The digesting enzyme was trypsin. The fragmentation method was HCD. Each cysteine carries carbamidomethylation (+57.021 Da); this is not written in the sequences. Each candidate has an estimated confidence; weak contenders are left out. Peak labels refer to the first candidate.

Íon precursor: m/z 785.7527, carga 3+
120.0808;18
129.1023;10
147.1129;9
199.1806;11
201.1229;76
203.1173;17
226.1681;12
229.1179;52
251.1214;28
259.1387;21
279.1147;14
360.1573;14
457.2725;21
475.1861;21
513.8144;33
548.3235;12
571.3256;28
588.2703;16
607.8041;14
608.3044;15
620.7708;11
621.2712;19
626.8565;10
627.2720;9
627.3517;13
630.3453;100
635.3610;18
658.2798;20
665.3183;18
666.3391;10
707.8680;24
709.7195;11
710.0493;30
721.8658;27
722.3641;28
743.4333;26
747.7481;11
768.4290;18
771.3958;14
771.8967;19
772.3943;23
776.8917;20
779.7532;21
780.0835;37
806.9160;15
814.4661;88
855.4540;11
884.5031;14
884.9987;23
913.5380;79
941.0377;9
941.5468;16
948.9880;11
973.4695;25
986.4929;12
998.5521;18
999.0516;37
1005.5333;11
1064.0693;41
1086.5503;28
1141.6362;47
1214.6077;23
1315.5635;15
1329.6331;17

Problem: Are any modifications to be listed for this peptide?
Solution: Yes - deamidation on N11.

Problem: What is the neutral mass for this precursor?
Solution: It is 2354.236 Da, since (m/z − 1.00728) × 3 gives that value.

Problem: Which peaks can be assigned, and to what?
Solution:
129.1023  y1-18
147.1129  y1
201.1229  a2
229.1179  b2
360.1573  b3
457.2725  y8^2
475.1861  b4
513.8144  y9^2
571.3256  y10^2
588.2703  b5
607.8041  b10^2
608.3044  b10^2 isotope
630.3453  y5
635.3610  y11^2
665.3183  b11^2
709.7195  y18^3
721.8658  b12^2
722.3641  b12^2 isotope
743.4333  y6
771.3958  b13^2
771.8967  b13^2 isotope
772.3943  b13^2 2nd isotope
779.7532  prec-18^3
780.0835  prec-17^3
806.9160  b14^2
814.4661  y7
884.5031  y15^2
884.9987  y15^2 isotope
913.5380  y8
941.0377  y16^2
941.5468  y16^2 isotope
973.4695  b8
998.5521  y17^2
999.0516  y17^2 isotope
1064.0693  y18^2
1086.5503  b9
1141.6362  y10
1214.6077  b10
1329.6331  b11

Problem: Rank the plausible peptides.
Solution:
- DIMDLKQELQN(deam)LVAIPEKEK | 0.99